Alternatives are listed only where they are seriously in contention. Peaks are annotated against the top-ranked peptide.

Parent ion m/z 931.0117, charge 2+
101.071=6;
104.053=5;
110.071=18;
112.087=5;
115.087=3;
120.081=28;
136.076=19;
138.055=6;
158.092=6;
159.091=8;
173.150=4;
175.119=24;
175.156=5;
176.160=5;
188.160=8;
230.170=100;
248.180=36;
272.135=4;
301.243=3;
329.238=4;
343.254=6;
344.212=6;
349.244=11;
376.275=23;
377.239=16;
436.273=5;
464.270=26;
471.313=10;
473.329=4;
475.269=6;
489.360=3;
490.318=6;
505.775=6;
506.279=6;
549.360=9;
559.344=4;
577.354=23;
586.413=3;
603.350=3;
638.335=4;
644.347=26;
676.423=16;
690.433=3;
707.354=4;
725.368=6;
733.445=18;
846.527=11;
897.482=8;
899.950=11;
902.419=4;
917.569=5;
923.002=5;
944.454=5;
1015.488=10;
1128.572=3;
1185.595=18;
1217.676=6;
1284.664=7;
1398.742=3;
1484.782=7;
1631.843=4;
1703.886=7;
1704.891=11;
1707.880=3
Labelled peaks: 175.119 is y(1) | 644.347 is y(6) | 944.454 is y(9) | 1015.488 is y(10) | 1128.572 is y(11) | 1185.595 is y(12) | 1284.664 is y(13) | 1484.782 is y(15) | 377.239 is b(1) | 464.270 is b(2) | 577.354 is b(3) | 676.423 is b(4) | 733.445 is b(5) | 846.527 is b(6) | 917.569 is b(7) | 1217.676 is b(10) | 158.092 is y(1)-NH3 | 272.135 is y(2)-NH3 | 559.344 is b(3)-H2O | 349.244 is a(1) | 436.273 is a(2) | 549.360 is a(3) | 101.071 is imm(Q) | 112.087 is imm(R-NH3) | 120.081 is imm(F) | 230.170 is intact tag
Interpretation: (tmt)-FSLVGIAGQDLNAGNR
Certainty: very high
Chemical formula: C78[13C]4H134N23[15N]O25; Intensity explained: 59%; Protein: Lymphocyte cytosolic protein 1 (L-plastin) (LCP1, A0A669DPK6); Protein positions: 479-494; Organism: Oreochromis niloticus; Order taken from the database: G8-D10, L11-N15

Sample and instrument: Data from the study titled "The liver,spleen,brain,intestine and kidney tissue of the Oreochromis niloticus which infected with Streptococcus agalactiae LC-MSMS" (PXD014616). The sample was taken from Oreochromis niloticus niloticus. Conditions of this sample: fraction: 10. Protease used: trypsin. The instrument in this experiment was Q Exactive; ions were fragmented by HCD.